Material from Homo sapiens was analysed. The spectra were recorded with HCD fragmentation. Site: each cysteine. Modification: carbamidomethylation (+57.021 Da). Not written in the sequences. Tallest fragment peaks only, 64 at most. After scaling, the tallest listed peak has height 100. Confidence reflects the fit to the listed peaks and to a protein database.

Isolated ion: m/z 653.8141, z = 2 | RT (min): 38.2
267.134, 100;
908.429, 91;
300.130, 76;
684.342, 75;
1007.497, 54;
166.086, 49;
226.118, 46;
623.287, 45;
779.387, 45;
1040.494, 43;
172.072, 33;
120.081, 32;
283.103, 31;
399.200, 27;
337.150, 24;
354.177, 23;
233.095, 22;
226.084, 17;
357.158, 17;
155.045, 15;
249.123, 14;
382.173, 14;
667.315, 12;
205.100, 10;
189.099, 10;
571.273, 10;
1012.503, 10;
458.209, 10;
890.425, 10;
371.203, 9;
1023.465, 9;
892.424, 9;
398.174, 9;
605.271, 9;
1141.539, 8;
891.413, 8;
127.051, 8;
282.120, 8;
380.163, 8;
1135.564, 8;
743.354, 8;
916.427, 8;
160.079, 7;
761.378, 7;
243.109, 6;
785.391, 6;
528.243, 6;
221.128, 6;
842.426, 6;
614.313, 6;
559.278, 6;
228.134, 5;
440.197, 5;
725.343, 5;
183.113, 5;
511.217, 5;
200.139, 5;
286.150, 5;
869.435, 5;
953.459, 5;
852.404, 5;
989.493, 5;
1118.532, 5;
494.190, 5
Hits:
1. GNQVQ[+0.9840]RPQMTF, 0.99
Modified residues: deamidation on Q5
Elemental formula: C55H87N17O18S
Source protein: Protein SSX3 (SSX3, Q99909)
Neutral mass: 1305.614 Da
Residues whose order the peaks leave open: G1-N2, P7-Q8
Assignments:
  120.081 immonium F
  155.045 b2-NH3
  166.086 y1
  172.072 b2
  200.139 int(QV-CO)
  205.100 int(MT-CO)
  226.118 int(PQ)
  228.134 int(QV)
  233.095 int(MT)
  243.109 int(NQ)
  249.123 y2-H2O
  267.134 y2
  282.120 b3-H2O
  283.103 b3-NH3
  286.150 int(Q[+0.9840]R)
  300.130 b3
  357.158 int(PQM)
  371.203 a4
  380.163 y3-H2O
  382.173 b4-NH3
  398.174 y3
  399.200 b4
  458.209 int(PQMT)
  511.217 b5-NH3
  528.243 b5
  559.278 y9-H2O++
  571.273 b10++
  605.271 y5-H2O
  623.287 y5
  667.315 b6-NH3
  684.342 b6
  761.378 y6-H2O
  779.387 y6
  890.425 y7-H2O
  892.424 b8-NH3
  908.429 y7
  989.493 y8-H2O
  1007.497 y8
  1012.503 a9
  1023.465 b9-NH3
  1040.494 b9
  1118.532 y9-NH3
  1135.564 y9
  1141.539 b10